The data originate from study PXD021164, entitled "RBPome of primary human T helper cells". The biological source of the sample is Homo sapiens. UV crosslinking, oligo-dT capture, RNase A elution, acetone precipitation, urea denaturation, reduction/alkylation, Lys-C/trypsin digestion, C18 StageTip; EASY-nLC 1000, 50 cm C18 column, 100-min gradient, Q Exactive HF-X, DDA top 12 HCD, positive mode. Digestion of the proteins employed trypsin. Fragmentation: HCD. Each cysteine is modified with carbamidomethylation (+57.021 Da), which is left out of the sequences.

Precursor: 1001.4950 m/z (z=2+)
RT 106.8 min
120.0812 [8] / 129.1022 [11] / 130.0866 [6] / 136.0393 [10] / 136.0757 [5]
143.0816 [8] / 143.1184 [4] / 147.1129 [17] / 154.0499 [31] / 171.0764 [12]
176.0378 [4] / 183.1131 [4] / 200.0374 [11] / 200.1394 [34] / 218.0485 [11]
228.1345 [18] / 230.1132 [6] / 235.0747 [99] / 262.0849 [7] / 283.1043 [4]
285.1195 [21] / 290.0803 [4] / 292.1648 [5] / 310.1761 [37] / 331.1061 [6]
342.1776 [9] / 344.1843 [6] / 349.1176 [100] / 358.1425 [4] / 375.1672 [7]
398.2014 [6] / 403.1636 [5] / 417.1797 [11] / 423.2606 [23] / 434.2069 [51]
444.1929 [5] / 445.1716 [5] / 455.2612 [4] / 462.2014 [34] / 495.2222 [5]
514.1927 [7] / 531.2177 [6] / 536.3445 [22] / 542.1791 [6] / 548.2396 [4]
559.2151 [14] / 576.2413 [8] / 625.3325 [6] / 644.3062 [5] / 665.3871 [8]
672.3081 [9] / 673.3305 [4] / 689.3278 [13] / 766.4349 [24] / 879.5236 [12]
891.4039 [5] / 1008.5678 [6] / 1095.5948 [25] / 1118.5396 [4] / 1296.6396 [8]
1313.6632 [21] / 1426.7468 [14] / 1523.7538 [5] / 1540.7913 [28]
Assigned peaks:
129.1022 → y1-H2O
130.0866 → y1-NH3
136.0757 → immonium Y
147.1129 → y1
171.0764 → b2-CH4SO
200.1394 → int NI-CO
228.1345 → int NI
235.0747 → b2
262.0849 → int M(+15.99)N
285.1195 → b3-CH4SO
292.1648 → y2-H2O
310.1761 → y2
331.1061 → b3-H2O
342.1776 → int NIN
344.1843 → int EIT
349.1176 → b3
375.1672 → int M(+15.99)NI
398.2014 → b4-CH4SO
423.2606 → y3
434.2069 → a4
444.1929 → b4-H2O
445.1716 → b4-NH3
455.2612 → int NINL
462.2014 → b4
536.3445 → y4
548.2396 → int LW(+31.99)SE
559.2151 → b5-NH3
576.2413 → b5
625.3325 → b6-CH4SO
665.3871 → y5
672.3081 → b6-NH3
689.3278 → b6
766.4349 → y6
879.5236 → y7
1008.5678 → y8
1095.5948 → y9
1296.6396 → y10-NH3
1313.6632 → y10
1426.7468 → y11
1523.7538 → y12-NH3
1540.7913 → y12
Possible sequences:
* SM(+15.99)NINLW(+31.99)SEITELLYK (90%)
Modifications: oxidation on M2 and dioxidation on W7
Elemental formula: C89H140N20O30S
Calculated monoisotopic mass: 2000.9765 Da
Precursor error: -0.5 ppm
Explained intensity: 82%
Source protein: Leucine-rich PPR motif-containing protein, mitochondrial (LRPPRC, P42704)
Position in protein: 551-566
Residues the ladder does not order: S1-M2